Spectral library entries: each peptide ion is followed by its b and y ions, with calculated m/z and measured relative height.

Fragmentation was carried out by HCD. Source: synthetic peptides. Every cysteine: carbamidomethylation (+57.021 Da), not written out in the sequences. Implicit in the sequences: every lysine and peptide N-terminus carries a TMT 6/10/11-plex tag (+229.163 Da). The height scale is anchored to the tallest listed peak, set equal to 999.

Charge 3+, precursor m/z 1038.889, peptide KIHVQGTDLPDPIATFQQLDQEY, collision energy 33
'182.08','70' [y(1)]
'311.12','12' [y(2)]
'419.29','46' [b(3)^2]
'439.18','23' [y(3)]
'468.82','58' [b(4)^2]
'532.85','70' [b(5)^2]
'554.21','12' [y(4)]
'587.43','35' [b(1)]
'611.89','35' [b(7)^2]
'669.40','616' [b(8)^2]
'700.51','46' [b(2)]
'725.94','511' [b(9)^2]
'774.47','46' [b(10)^2]
'795.35','23' [y(6)]
'831.98','999' [b(11)^2]
'837.57','46' [b(3)]
'880.51','128' [b(12)^2]
'936.64','58' [b(4)]
'937.05','232' [b(13)^2]
'972.57','163' [b(14)^2]
'1023.09','58' [b(15)^2]
'1064.70','23' [b(5)]
'1096.63','23' [b(16)^2]
'1160.66','35' [b(17)^2]
'1224.69','35' [b(18)^2]
'1337.79','58' [b(8)]
'1450.88','70' [b(9)]
'1662.96','23' [b(11)]

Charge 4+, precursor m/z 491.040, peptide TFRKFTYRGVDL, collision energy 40
'132.10','999' [y(1)]
'247.13','444' [y(2)]
'317.70','500' [b(3)^2]
'331.22','999' [b(1)]
'380.24','111' [b(5)^3]
'413.93','389' [b(6)^3]
'468.28','444' [b(7)^3]
'478.29','555' [b(2)]
'496.33','166' [b(4)^2]
'520.31','278' [b(8)^3]
'544.31','111' [y(11)^3]
'559.32','777' [y(5)]
'572.34','278' [b(10)^3]
'610.69','166' [b(11)^3]
'634.39','166' [b(3)]
'664.38','278' [y(9)^2]
'701.92','222' [b(7)^2]
'722.38','389' [y(6)]
'823.43','500' [y(7)]
'970.50','222' [y(8)]

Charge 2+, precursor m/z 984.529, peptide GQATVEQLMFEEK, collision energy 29
'287.19','250' [b(1)]
'376.28','999' [y(1)]
'415.25','539' [b(2)]
'486.29','500' [b(3)]
'505.32','819' [y(2)]
'587.34','569' [b(4)]
'634.36','460' [y(3)]
'686.40','679' [b(5)]
'781.43','569' [y(4)]
'815.45','629' [b(6)]
'912.47','579' [y(5)]
'943.50','470' [b(7)]
'1025.55','270' [y(6)]
'1056.59','390' [b(8)]
'1153.61','280' [y(7)]
'1187.63','260' [b(9)]
'1282.66','270' [y(8)]
'1334.70','100' [b(10)]
'1381.72','110' [y(9)]
'1463.74','130' [b(11)]
'1482.77','110' [y(10)]
'1553.81','70' [y(11)]
'1592.78','100' [b(12)]

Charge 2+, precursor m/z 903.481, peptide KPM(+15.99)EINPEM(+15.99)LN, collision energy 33
'133.06','50' [y(1)]
'246.14','90' [y(2)]
'393.18','150' [y(3)]
'587.43','859' [b(1)]
'594.35','769' [b(6)^2]
'619.28','360' [y(5)]
'642.87','100' [b(7)^2]
'707.39','999' [b(8)^2]
'733.32','60' [y(6)]
'780.91','629' [b(9)^2]
'837.45','150' [b(10)^2]
'960.56','90' [b(4)]
'1073.64','130' [b(5)]
'1187.69','410' [b(6)]
'1219.53','30' [y(10)]
'1413.78','60' [b(8)]

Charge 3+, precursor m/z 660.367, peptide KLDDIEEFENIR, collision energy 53
'175.12','829' [y(1)]
'288.20','130' [y(2)]
'294.22','140' [b(1)^2]
'350.76','60' [b(2)^2]
'402.25','160' [y(3)]
'408.27','350' [b(3)^2]
'465.79','999' [b(4)^2]
'522.33','80' [b(5)^2]
'531.29','30' [y(4)]
'586.85','110' [b(6)^2]
'587.43','40' [b(1)]
'651.37','20' [b(7)^2]
'678.36','60' [y(5)]
'807.40','20' [y(6)]
'815.54','30' [b(3)]
'930.57','70' [b(4)]
'936.44','20' [y(7)]
'1049.53','30' [y(8)]
'1164.55','10' [y(9)]
'1172.69','10' [b(6)]

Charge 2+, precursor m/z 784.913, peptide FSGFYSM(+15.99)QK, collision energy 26
'376.28','577' [y(1)]
'377.24','999' [b(1)]
'464.27','500' [b(2)]
'504.33','307' [y(2)]
'521.29','307' [b(3)]
'651.37','115' [y(3)]
'668.36','577' [b(4)]
'738.40','423' [y(4)]
'831.42','461' [b(5)]
'901.47','269' [y(5)]
'918.46','230' [b(6)]
'1048.53','77' [y(6)]
'1065.49','77' [b(7)]
'1105.55','192' [y(7)]
'1192.59','461' [y(8)]
'1193.55','269' [b(8)]

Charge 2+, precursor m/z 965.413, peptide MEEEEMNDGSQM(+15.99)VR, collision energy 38
'175.12','863' [y(1)]
'274.19','318' [y(2)]
'361.21','726' [b(1)]
'490.25','772' [b(2)]
'619.30','681' [b(3)]
'693.33','272' [y(6)]
'748.34','681' [b(4)]
'877.38','999' [b(5)]
'1008.42','363' [b(6)]
'1122.46','227' [b(7)]
'1237.49','681' [b(8)]
'1294.51','91' [b(9)]
'1381.54','91' [b(10)]
'1509.60','45' [b(11)]

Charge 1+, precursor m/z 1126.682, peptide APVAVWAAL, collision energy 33
'301.21','549' [b(1)]
'398.26','70' [b(2)]
'460.26','20' [y(4)]
'497.33','320' [b(3)]
'568.37','999' [b(4)]
'667.43','969' [b(5)]
'826.48','40' [y(8)]
'853.51','420' [b(6)]
'924.55','390' [b(7)]
'995.59','180' [b(8)]